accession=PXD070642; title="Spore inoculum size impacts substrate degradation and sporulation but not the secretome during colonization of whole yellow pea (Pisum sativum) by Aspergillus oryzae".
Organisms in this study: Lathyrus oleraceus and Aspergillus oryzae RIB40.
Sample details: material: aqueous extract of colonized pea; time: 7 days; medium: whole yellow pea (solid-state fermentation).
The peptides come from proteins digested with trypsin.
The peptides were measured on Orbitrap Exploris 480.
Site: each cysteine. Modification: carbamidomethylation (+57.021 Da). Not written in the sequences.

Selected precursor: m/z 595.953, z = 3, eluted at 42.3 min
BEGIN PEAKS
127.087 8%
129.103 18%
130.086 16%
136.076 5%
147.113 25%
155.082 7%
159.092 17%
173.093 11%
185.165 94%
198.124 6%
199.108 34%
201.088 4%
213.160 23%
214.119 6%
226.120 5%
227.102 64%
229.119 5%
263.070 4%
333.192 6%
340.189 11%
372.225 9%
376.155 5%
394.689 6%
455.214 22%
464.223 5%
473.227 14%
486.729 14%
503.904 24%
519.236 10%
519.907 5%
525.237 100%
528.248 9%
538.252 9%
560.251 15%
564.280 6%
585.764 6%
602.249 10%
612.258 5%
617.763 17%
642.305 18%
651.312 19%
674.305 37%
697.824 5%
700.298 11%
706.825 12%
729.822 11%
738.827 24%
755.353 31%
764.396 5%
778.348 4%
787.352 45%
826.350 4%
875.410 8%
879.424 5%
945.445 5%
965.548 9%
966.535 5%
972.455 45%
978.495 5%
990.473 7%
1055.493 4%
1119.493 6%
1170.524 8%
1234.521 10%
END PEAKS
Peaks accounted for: 147.11 (y1 +K), 333.19 (y2 +W), 564.28 (y5 +SSG), 651.31 (y6 +S), 394.69 (y7++ +H), 875.41 (y8 +S), 972.46 (y9 +P), 486.73 (y9++), 1119.49 (y10 +M(+15.99)), 560.25 (y10++), 1234.52 (y11 +D), 617.76 (y11++), 674.31 (y12++ +I), 738.83 (y13++ +E), 787.35 (y14++ +P), 525.24 (y14+++), 213.16 (b2 +VI), 129.10 (y1-H2O), 130.09 (y1-NH3), 1055.49 (y10-CH4SO), 528.25 (y10-CH4SO++), 1170.52 (y11-CH4SO), 585.76 (y11-CH4SO++), 642.31 (y12-CH4SO++), 706.83 (y13-CH4SO++), 729.82 (y13-H2O++), 755.35 (y14-CH4SO++), 778.35 (y14-H2O++), 185.17 (a2), 199.11 (int. PE-CO), 227.10 (int. PE), 229.12 (int. ID), 263.07 (int. DM(+15.99)), 340.19 (int. IPE), 376.16 (int. IDM(+15.99)), 455.21 (int. PEID), 602.25 (int. PEIDM(+15.99)), 159.09 (W immonium)
Assignment: VIPEIDM(+15.99)PSHSSSGWK
ID confidence: 99%
Mods: oxidation on M7
Theoretical neutral mass: 1784.8403 Da
Share of listed intensity explained: 81%
Protein match: Beta-hexosaminidase (AO090005000639, Q2URY6)
Taxon: Aspergillus oryzae
Neutral mass: 1784.837 Da